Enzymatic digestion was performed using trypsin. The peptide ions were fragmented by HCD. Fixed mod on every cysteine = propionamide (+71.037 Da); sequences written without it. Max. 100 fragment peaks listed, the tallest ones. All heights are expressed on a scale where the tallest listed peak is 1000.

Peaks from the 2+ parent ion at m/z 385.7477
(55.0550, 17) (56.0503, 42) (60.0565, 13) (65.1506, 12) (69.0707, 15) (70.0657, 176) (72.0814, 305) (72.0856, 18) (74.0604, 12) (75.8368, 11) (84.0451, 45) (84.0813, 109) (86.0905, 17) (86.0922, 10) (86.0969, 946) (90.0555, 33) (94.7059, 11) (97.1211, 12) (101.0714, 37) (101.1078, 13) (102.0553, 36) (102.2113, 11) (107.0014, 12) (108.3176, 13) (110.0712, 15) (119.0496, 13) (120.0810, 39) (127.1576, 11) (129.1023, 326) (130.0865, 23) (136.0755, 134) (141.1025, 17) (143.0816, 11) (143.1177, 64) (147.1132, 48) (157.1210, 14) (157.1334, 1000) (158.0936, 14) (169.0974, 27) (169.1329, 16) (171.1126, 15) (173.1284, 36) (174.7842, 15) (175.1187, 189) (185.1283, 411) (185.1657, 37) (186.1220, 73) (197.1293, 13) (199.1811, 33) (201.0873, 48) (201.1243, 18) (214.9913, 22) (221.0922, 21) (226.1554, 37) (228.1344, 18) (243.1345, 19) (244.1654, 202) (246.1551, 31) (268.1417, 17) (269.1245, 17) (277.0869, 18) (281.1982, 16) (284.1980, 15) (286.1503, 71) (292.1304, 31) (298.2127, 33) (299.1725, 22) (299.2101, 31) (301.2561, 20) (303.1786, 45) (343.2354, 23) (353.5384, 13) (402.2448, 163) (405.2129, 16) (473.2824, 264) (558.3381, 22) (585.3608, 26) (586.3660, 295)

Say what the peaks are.
imm V at 72.0814, imm Q-17 at 84.0451, imm L/I at 86.0969, imm Q at 101.0714, internal AV-28 at 143.1177, a2 at 157.1334, y1-17 at 158.0936, internal AV at 171.1126, y1 at 175.1187, b2 at 185.1283, internal VQ at 228.1344, internal LAV at 284.1980, y2-17 at 286.1503, b3 at 298.2127, internal AVQ at 299.1725, y2 at 303.1786, y3 at 402.2448, y4 at 473.2824, y5 at 586.3660

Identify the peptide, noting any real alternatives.
  AILAVQR	90%

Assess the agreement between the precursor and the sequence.
m/z (calc) = 385.7478; error = -0.2 ppm.

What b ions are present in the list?
b2 and b3.

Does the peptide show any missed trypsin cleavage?
No missed sites.

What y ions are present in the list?
y1, y2, y3, y4 and y5.